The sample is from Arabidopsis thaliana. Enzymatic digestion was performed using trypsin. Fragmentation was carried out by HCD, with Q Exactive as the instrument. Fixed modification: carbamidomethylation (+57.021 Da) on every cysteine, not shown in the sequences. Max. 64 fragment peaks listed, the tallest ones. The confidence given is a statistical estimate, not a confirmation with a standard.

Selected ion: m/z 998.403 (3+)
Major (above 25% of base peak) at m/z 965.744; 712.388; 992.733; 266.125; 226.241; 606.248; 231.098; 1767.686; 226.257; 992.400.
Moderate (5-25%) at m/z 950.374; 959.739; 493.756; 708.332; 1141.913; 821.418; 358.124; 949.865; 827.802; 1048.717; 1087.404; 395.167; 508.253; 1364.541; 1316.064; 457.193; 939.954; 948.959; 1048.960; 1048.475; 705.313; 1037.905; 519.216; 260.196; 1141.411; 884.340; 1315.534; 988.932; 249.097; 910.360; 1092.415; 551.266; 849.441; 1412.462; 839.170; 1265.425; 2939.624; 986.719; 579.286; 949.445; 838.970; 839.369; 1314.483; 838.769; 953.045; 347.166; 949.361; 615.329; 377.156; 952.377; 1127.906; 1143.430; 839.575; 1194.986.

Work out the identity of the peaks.
p-H3PO4³⁺ 965.744
y6 712.388
p-NH3³⁺ 992.733
b2 266.125
p-H2O³⁺ 992.400
y8²⁺ 493.756
b6 708.332
b19²⁺ iso1 1141.913
b7 821.418
b3 395.167
b4 508.253
y23²⁺ 1364.541
y18-H3PO4²⁺ 1037.905
y2 260.196
b19²⁺ 1141.411
y23-H3PO4²⁺ 1315.534
b2-NH3 249.097
y15²⁺ 910.360
b19-H3PO4²⁺ 1092.415
y9²⁺ 551.266
y7 849.441
b5 579.286
y5 615.329
b3-H2O 377.156
y19²⁺ 1143.430

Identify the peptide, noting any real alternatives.
HQEIAEIGDT(ph)DEDEDDDHHPPEELK, confident, 99%